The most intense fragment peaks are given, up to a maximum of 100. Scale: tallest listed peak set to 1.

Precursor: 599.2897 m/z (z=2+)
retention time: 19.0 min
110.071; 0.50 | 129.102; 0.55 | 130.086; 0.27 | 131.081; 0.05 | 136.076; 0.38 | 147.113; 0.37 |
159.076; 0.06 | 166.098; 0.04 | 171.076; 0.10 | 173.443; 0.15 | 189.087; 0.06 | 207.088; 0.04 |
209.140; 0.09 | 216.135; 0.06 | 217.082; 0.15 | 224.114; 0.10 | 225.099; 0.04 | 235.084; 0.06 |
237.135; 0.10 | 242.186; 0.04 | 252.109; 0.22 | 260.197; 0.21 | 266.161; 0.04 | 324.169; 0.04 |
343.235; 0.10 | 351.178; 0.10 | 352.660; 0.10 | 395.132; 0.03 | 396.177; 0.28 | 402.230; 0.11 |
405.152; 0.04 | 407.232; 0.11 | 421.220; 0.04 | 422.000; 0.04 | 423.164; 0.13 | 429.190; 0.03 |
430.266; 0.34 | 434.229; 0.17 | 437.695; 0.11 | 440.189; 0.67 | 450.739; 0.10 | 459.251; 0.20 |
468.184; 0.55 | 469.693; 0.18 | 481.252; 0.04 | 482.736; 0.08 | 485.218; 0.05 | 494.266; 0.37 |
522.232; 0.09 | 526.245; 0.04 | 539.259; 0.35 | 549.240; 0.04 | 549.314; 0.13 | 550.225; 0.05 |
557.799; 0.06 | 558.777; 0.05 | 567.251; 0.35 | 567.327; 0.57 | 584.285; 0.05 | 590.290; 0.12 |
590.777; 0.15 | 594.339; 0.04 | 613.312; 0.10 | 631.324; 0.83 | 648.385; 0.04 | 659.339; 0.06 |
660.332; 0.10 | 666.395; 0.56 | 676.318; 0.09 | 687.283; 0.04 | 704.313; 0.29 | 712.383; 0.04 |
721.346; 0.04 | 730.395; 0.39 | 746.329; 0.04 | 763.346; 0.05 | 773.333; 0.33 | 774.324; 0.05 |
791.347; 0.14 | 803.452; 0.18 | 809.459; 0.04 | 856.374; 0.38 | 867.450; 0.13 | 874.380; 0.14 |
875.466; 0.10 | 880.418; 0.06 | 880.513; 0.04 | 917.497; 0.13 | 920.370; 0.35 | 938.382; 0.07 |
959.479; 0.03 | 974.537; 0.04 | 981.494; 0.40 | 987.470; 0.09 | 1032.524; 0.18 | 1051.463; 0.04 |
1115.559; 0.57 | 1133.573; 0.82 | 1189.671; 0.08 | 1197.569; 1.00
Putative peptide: TDNHVHSM[Oxidation]LK [99%]
Modifications: oxidation on M8 | Formula: C49H80N16O17S | Mass error: +3.4 ppm | Explained intensity: 74% | Backbone bonds with an ion: 8 of 9 | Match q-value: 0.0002 | Protein's organism: Homo sapiens | Neutral mass: 1196.565 Da
Peak labels: 1197.569: parent; 631.324: y5; 440.189: a4; 567.327: y5-CH4SO; 666.395: y6-CH4SO; 468.184: b4; 129.102: y1-H2O; 110.071: H immonium; 981.494: y8; 730.395: y6; 494.266: y4; 147.113: y1; 920.370: b8-H2O; 567.251: b5; 539.259: a5; 430.266: y4-CH4SO; 773.333: b7-H2O; 704.313: b6; 396.177: b7++; 130.086: y1-NH3; 252.109: internal NH; 260.197: y2; 803.452: y7-CH4SO; 469.693: b8++; 1032.524: y9-CH4SO; 434.229: y7++; 217.082: b2; 590.777: parent-NH3++; 791.347: b7; 874.380: b8-CH4SO; 917.497: y8-CH4SO; 867.450: y7; 402.230: y7-CH4SO++; 407.232: y3; 613.312: y5-H2O; 224.114: internal NH-CO; 351.178: internal NHV; 352.660: b6++; 237.135: internal HV; 343.235: y3-CH4SO; 987.470: b9-CH4SO; 676.318: a6; 209.140: internal HV-CO; 482.736: y8-NH3++; 938.382: b8; 189.087: a2; 485.218: internal HSM[Oxidation]L; 763.346: a7; 550.225: b5-NH3; 774.324: b7-NH3; 712.383: y6-H2O; 207.088: internal HS-H2O; 1051.463: b9; 242.186: y2-H2O; 225.099: internal HS; 324.169: internal VHS; 687.283: b6-NH3; 549.240: b5-H2O

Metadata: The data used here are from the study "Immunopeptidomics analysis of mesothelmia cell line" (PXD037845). Organism(s): Homo sapiens. No digest: the peptides were measured without adding a protease. Instrument = Orbitrap Fusion.